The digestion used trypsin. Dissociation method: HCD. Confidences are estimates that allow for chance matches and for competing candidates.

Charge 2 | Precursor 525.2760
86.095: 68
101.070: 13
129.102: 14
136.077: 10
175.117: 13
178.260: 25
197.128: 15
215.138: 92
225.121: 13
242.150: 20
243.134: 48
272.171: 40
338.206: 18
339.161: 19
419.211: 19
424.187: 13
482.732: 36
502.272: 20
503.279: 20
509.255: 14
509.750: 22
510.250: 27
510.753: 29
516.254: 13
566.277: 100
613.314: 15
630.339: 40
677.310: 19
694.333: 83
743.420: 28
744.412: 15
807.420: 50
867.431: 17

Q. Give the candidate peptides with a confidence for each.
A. ELLQFM(ox)PR (prob. 0.99)

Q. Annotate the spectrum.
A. imm L/I at 86.095, imm Q at 101.070, y1 at 175.117, a2 at 215.138, b2-18 at 225.121, internal LQ at 242.150, b2 at 243.134, y2 at 272.171, b3-18 at 338.206, y5-17^2+ at 339.161, y3 at 419.211, y4 at 566.277, y5-64 at 630.339, y5-17 at 677.310, y5 at 694.333, y6-64 at 743.420, y6 at 807.420

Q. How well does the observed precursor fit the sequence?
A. Theoretical m/z 525.2761; mass error -0.1 ppm.

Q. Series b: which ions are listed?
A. b2.

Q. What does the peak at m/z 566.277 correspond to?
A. m/z 566.277 is y4: the last 4 residues (FMPR), charge 1+.

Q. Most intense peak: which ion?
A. Identity of m/z 566.277: y4 - the last 4 residues (FMPR), charge 1+.